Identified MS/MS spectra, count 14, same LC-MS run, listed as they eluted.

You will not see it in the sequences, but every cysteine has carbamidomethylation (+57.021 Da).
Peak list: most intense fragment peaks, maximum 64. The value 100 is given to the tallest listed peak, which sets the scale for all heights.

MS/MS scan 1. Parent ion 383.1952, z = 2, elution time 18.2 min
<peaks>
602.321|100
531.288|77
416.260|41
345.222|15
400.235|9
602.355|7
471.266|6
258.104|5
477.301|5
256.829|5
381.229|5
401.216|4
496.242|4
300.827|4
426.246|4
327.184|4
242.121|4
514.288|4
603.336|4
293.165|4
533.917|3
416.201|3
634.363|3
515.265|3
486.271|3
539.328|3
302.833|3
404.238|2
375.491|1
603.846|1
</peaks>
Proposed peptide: YADALGR
Confidence: very high
Other candidates: none
Elemental formula: C33H52N10O11
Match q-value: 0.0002
Protein: Aminopeptidase N (pepN, P37893)
Residues: 587-593
Taxon: Caulobacter vibrioides
Fragment matches: 602.321: y6, 531.288: y5, 416.260: y4, 345.222: y3

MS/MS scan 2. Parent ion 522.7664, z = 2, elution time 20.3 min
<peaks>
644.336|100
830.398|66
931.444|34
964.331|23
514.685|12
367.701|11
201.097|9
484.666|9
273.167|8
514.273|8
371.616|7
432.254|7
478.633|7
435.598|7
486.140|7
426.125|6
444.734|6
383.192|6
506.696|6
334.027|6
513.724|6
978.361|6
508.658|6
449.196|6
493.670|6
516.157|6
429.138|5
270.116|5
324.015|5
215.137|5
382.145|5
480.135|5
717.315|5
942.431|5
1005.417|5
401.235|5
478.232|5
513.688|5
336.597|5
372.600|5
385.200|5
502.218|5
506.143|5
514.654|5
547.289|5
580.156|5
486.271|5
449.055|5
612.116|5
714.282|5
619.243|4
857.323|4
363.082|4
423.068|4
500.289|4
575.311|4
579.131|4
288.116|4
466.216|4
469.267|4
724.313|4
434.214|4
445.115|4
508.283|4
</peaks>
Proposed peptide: LTGEPDGLSR
Confidence: very high
Other candidates: none
Elemental formula: C43H73N13O17
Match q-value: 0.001
Protein: Oxidoreductase (CCNA_01834, A0A0H3C977)
Residues: 172-181
Taxon: Caulobacter vibrioides
Fragment matches: 644.336: y6, 830.398: y8, 931.444: y9, 432.254: y4, 383.192: b4-H2O, 215.137: b2, 547.289: y5, 288.116: int TGE

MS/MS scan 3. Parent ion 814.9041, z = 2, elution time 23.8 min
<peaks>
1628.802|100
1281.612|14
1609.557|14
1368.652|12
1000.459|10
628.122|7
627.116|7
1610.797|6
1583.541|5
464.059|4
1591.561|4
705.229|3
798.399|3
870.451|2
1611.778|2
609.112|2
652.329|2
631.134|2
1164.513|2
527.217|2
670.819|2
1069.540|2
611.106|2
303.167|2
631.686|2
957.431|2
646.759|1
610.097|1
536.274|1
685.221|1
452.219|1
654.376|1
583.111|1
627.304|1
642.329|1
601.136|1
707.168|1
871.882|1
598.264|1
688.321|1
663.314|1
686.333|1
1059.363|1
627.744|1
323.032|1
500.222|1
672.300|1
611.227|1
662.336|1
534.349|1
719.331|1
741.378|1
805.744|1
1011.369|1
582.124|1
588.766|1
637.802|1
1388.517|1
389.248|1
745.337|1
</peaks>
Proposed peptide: FLSPDQADTHQITR
Confidence: high
Other candidates: none
Elemental formula: C70H109N21O24
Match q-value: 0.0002
Protein: Probable peptidoglycan glycosyltransferase FtsW (ftsW, B8H092)
Residues: 229-242
Taxon: Caulobacter vibrioides
Fragment matches: 1628.802: precursor, 1281.612: y11, 1368.652: y12, 870.451: y7, 1069.540: y9, 957.431: b9-H2O, 654.376: y5, 688.321: b6, 719.331: b13-NH3^2+, 741.378: y13^2+, 389.248: y3

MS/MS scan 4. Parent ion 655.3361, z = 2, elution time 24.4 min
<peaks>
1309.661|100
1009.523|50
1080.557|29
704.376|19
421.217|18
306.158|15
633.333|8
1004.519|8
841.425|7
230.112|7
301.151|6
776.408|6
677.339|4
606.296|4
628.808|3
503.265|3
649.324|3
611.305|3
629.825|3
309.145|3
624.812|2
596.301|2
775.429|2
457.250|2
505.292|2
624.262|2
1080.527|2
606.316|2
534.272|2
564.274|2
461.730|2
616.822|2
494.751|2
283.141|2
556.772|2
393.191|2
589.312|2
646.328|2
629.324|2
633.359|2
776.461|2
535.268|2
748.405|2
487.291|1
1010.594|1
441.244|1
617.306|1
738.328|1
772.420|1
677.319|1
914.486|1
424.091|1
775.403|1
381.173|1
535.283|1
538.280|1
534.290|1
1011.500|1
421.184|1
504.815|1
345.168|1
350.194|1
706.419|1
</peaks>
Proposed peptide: TQAPAHAVLDMR
Confidence: very high
Other candidates: none
Elemental formula: C55H92N18O17S
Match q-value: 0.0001
Protein: Two-component receiver protein SpdR (spdR, A0A0H3C6B9)
Residues: 55-66
Taxon: Caulobacter vibrioides
Fragment matches: 1309.661: precursor, 1009.523: y9, 1080.557: y10, 704.376: y6, 421.217: y7^2+, 306.158: y2, 633.333: y5, 1004.519: b10, 841.425: y7, 230.112: b2, 301.151: b3, 776.408: b8, 677.339: b7, 606.296: b6, 596.301: y11-NH3^2+, 534.272: y4, 283.141: b3-H2O, 646.328: precursor-H2O^2+, 748.405: a8, 381.173: b4-NH3, 421.184: y3

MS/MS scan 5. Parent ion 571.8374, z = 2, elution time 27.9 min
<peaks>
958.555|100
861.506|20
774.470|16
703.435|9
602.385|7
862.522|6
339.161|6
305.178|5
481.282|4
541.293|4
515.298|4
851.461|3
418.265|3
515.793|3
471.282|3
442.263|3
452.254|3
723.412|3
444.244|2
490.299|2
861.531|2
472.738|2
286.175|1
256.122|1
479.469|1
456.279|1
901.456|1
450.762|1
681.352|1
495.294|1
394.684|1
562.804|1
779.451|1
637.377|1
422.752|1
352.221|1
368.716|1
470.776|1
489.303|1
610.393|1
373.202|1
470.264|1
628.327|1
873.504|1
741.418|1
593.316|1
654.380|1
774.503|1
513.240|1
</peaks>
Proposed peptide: IAPSATIAISAK
Confidence: very high
Other candidates: none
Elemental formula: C51H91N13O16
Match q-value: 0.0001
Protein: Aminotransferase (CCNA_01603, A0A0H3C8I0)
Residues: 11-22
Taxon: Caulobacter vibrioides
Fragment matches: 958.555: y10, 861.506: y9, 774.470: y8, 703.435: y7, 602.385: y6, 305.178: y3, 541.293: b6, 515.298: y11^2+, 418.265: y4, 286.175: int ATI, 352.221: y7^2+, 470.776: y10-H2O^2+, 489.303: y5, 654.380: b7

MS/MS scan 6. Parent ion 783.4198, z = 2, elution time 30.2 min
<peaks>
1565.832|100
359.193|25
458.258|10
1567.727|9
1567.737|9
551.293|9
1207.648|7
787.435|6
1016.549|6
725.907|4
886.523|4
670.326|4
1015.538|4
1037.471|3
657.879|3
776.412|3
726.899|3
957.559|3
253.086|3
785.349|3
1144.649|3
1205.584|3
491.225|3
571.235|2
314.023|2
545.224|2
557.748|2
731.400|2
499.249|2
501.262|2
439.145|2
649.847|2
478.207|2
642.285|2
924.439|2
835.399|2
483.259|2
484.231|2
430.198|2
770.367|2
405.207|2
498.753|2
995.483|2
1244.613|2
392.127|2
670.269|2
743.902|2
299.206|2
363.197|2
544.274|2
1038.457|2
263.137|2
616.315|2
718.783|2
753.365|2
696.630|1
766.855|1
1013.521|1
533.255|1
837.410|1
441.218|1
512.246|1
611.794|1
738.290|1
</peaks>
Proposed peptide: DHGLKPAEFIVPDK
Confidence: high
Other candidates: none
Elemental formula: C72H112N18O21
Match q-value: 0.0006
Protein: Lon protease (lon, B8GX12)
Residues: 509-522
Taxon: Caulobacter vibrioides
Fragment matches: 1565.832: precursor, 359.193: y3, 458.258: y4, 551.293: b5, 1207.648: b11, 725.907: y13^2+, 1015.538: y9, 995.483: b9, 299.206: int GLK

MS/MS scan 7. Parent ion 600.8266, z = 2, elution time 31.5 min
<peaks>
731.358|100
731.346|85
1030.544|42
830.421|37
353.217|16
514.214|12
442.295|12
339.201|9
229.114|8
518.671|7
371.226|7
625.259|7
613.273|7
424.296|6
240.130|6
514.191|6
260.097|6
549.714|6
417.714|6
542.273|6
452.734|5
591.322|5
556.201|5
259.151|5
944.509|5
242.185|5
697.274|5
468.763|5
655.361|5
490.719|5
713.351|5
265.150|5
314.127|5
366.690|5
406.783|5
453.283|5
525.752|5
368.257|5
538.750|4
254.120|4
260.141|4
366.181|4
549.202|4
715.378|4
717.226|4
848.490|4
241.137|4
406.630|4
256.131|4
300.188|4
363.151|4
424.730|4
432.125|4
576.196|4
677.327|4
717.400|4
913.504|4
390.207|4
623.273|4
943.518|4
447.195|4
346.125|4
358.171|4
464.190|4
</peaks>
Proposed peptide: GISIVPSDVDAK
Confidence: high
Other candidates: none
Elemental formula: C52H89N13O19
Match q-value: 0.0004
Protein: Arylamine N-acetyltransferase (CCNA_01634, A0A0H3C732)
Residues: 54-65
Taxon: Caulobacter vibrioides
Fragment matches: 731.358: y7, 1030.544: y10, 830.421: y8, 353.217: b4-H2O, 514.214: int PSDVD, 371.226: b4, 240.130: b3-H2O, 713.351: y7-H2O, 366.181: y7^2+, 943.518: y9

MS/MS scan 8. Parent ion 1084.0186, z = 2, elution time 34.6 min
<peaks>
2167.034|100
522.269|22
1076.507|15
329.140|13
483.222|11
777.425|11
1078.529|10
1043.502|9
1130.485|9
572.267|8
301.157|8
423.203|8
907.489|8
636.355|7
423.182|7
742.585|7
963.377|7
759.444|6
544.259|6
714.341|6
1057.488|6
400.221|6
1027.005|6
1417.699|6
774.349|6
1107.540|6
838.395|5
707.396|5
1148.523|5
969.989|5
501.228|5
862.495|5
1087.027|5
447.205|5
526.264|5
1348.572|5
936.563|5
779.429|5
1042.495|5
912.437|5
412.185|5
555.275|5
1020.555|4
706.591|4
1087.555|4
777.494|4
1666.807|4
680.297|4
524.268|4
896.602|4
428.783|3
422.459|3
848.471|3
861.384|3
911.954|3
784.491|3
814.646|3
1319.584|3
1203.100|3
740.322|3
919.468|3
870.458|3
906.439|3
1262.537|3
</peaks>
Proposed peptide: DGGVTAANSSSISDGAAALVM[Oxidation]TR
Confidence: high
Other candidates: none
Elemental formula: C86H147N27O36S
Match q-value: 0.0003
Protein: Acetyl-CoA acetyltransferase (CCNA_00938, A0A0H3C4Z7)
Residues: 241-263
Taxon: Caulobacter vibrioides
Fragment matches: 2167.034: precursor, 522.269: y4, 329.140: b4, 483.222: b6-H2O, 777.425: y7, 1130.485: b13-NH3, 572.267: b7, 423.203: y3, 1107.540: y11, 501.228: b6, 1042.495: b12-H2O, 412.185: b5-H2O, 1666.807: y17, 848.471: y8, 1319.584: b15, 1262.537: b14

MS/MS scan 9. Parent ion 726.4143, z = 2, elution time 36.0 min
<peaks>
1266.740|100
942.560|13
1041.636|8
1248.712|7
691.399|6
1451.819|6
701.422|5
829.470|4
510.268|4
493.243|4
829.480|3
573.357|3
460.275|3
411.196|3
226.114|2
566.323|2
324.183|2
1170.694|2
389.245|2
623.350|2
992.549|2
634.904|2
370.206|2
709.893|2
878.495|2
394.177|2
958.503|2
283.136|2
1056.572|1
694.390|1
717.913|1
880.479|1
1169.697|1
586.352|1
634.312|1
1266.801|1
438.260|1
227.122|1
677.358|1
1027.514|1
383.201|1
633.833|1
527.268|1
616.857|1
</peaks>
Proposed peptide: ANPQVLQQLAIEK
Confidence: very high
Other candidates: none
Elemental formula: C64H110N18O20
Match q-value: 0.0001
Protein: Stomatin/prohibitin-related protein (CCNA_02619, A0A0H3CA87)
Residues: 270-282
Taxon: Caulobacter vibrioides
Fragment matches: 1266.740: y11, 942.560: y8, 1041.636: y9, 1248.712: y11-H2O, 1451.819: precursor, 701.422: y6, 510.268: b5, 493.243: b5-NH3, 829.480: y7, 573.357: y5, 460.275: y4, 411.196: b4, 389.245: y3, 623.350: b6, 992.549: b9, 370.206: int LQQ, 394.177: b4-NH3, 283.136: b3, 694.390: int PQVLQQ, 717.913: precursor-NH3^2+, 1169.697: y10, 383.201: a4

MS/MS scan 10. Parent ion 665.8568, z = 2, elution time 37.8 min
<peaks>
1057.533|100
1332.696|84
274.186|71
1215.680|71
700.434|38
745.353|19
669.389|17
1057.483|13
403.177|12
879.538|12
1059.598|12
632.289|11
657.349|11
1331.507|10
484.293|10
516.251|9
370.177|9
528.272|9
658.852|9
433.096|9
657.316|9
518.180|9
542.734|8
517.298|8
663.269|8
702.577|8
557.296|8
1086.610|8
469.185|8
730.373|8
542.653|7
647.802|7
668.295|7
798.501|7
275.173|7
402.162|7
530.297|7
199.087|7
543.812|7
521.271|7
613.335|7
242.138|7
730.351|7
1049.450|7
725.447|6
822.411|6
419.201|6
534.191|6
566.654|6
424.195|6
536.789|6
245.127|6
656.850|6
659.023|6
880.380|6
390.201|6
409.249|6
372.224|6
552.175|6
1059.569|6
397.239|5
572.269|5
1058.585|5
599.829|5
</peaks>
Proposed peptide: DRFPDVIVDVR
Confidence: very high
Other candidates: none
Elemental formula: C59H95N17O18
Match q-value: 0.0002
Protein: Acetylornithine aminotransferase 2 (argD2, Q9A652)
Residues: 326-336
Taxon: Caulobacter vibrioides
Fragment matches: 1057.533: b9, 274.186: y2, 1215.680: y10, 700.434: y6, 657.349: precursor-NH3^2+, 516.251: b4, 530.297: y9^2+, 730.351: b6, 419.201: b3, 245.127: int FP, 656.850: precursor-H2O^2+, 1059.569: y9, 599.829: y10-NH3^2+

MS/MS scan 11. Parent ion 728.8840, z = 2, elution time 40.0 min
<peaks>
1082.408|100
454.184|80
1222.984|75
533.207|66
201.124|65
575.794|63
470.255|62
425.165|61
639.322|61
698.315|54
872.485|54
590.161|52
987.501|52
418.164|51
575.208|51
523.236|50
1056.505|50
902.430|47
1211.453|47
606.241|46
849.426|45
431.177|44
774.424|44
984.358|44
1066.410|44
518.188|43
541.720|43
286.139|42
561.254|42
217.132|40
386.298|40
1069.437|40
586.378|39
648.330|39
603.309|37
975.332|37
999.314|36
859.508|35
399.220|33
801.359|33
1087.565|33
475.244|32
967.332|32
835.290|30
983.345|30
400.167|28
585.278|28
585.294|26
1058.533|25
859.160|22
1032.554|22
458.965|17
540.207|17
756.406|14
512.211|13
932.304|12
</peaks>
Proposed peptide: VADIADVGLGEELR
Confidence: high
Other candidates: none
Elemental formula: C62H105N17O23
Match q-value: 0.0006
Protein: Cobalt-zinc-cadmium resistance protein czcA (CCNA_02473, A0A0H3CC70)
Residues: 279-292
Taxon: Caulobacter vibrioides
Fragment matches: 470.255: b5, 872.485: y8, 987.501: y9, 286.139: b3, 603.309: y5, 399.220: b4, 585.294: b6, 1058.533: y10

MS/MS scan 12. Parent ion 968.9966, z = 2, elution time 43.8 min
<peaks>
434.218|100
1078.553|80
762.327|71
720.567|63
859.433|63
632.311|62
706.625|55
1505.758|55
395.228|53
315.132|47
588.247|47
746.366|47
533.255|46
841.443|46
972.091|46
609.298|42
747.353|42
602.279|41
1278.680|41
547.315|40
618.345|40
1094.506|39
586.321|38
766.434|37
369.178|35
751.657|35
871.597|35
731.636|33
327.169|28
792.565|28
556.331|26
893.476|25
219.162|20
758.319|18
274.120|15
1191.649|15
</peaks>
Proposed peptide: LNIASCSLGGAQFALDTAK
Confidence: high
Other candidates: none
Elemental formula: C83H137N23O28S
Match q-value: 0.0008
Protein: Acyl-CoA dehydrogenase, short-chain specific (CCNA_01412, A0A0H3C6G8)
Residues: 244-262
Taxon: Caulobacter vibrioides
Fragment matches: 434.218: y4, 1078.553: y11, 859.433: b8, 395.228: b4-NH3, 1278.680: y13, 547.315: y5, 618.345: y6, 893.476: y8, 1191.649: y12

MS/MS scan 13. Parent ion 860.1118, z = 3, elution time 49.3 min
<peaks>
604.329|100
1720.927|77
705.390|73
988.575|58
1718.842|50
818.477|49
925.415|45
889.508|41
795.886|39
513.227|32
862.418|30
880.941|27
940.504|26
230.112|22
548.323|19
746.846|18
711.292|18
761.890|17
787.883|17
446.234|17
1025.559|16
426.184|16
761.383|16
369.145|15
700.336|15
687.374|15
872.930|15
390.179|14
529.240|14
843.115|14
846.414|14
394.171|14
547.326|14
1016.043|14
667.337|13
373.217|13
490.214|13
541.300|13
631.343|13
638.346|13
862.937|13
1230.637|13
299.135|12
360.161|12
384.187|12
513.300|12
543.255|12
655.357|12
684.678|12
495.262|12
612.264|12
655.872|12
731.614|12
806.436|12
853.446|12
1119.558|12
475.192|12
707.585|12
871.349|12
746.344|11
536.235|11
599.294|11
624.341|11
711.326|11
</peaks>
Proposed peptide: VDQSTPAPEPPISDGVVALTGASTLR
Confidence: high
Other candidates: none
Elemental formula: C111H184N30O40
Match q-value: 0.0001
Protein: YdcF-like family protein (CCNA_02301, A0A0H3C9H1)
Residues: 25-50
Taxon: Caulobacter vibrioides
Fragment matches: 705.390: y7, 988.575: y10, 818.477: y8, 925.415: b9, 889.508: y9, 513.227: b5-H2O, 940.504: y19^2+, 230.112: int TGA, 687.374: y7-H2O, 547.326: y5, 1016.043: y21-NH3^2+

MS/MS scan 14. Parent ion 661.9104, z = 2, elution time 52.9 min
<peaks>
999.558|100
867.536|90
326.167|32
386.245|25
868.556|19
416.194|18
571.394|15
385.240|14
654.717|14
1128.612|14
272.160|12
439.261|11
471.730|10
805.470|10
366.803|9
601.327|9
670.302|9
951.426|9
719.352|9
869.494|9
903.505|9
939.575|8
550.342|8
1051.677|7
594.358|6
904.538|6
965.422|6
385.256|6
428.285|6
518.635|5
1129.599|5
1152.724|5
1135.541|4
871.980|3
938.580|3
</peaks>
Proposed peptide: AVTLAPAQLLGLR
Confidence: high
Other candidates: none
Elemental formula: C60H107N17O16
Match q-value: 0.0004
Protein: Dihydroorotase (CCNA_02526, A0A0H3CAV9)
Residues: 360-372
Taxon: Caulobacter vibrioides
Fragment matches: 867.536: y8, 571.394: y5, 385.240: b4, 272.160: b3, 1051.677: y10, 1152.724: y11, 938.580: y9

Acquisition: Origin (species): Caulobacter vibrioides NA1000. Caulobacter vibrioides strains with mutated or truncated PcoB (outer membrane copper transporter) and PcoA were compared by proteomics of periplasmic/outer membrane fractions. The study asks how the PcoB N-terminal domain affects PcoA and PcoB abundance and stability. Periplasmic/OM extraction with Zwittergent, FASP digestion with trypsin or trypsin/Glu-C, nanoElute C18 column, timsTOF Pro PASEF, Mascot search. Conditions of this sample: strain: NA1000; medium: PYE. Peptides were produced with trypsin as the protease. MS instrument: timsTOF Pro.